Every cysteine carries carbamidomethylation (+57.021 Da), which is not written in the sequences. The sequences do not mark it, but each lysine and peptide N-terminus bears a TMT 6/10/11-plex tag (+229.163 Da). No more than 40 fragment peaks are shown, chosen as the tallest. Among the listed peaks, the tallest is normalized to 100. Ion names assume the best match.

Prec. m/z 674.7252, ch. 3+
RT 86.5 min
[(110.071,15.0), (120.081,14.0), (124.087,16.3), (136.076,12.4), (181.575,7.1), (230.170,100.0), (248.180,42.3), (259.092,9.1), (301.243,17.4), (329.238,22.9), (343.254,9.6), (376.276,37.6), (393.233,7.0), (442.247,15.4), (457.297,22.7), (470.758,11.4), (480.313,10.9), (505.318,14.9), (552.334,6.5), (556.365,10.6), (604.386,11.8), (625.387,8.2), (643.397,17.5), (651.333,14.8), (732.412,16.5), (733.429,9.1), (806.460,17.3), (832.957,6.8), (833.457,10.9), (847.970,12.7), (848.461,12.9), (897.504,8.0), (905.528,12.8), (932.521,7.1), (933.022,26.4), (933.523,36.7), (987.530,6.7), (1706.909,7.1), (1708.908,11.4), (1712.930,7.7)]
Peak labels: 376.276 = y1 | 505.318 = y2 | 604.386 = y3 | 733.429 = y4 | 848.461 = y5 | 329.238 = b1 | 457.297 = b2 | 556.365 = b3 | 643.397 = b4 | 806.460 = b5 | 905.528 = b6 | 987.530 = y6-NH3 | 625.387 = b4-H2O | 301.243 = a1 | 136.076 = imm Y | 230.170 = cleaved tag
Likeliest peptide: VQVSYVIRDEVEK [0.99]
Molecular formula: C85[13C]8H154N20[15N]2O27 | Theoretical neutral mass: 2021.1563 Da | Intensity explained: 50% | Backbone bonds with an ion: 11 of 12 | Protein match: WD repeat-containing protein 48 (Wdr48, Q8BH57) | Measured neutral mass: 2021.154 Da | Residues whose order the peaks leave open: I7-R8

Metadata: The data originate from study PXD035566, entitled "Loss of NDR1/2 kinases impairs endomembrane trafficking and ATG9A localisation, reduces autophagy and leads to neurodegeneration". The sample originates from Mus musculus. The study asks how loss of the kinases NDR1 and NDR2 in neurons affects brain proteostasis, endocytosis and autophagy. Hippocampi from five neuron-specific Ndr1/2 double knockout mice and five control littermates at postnatal day 20 were TMT 10-plex labelled and analysed for total proteome and phosphoproteome. Only two runs are deposited: one high-pH fraction of the total proteome acquired with two fragmentation methods. Recorded for this sample: strain: C57BL/6J background; material: hippocampus; time: postnatal day 20; extract: total proteome (phospho-enrichment flow-through), high-pH reversed-phase fraction; tmt mix: 5 control and 5 Ndr1/2 double knockout hippocampi; fraction: high-pH fraction 4. The proteins were cleaved with trypsin. The mass spectrometer used was Orbitrap Eclipse, with HCD as the fragmentation method.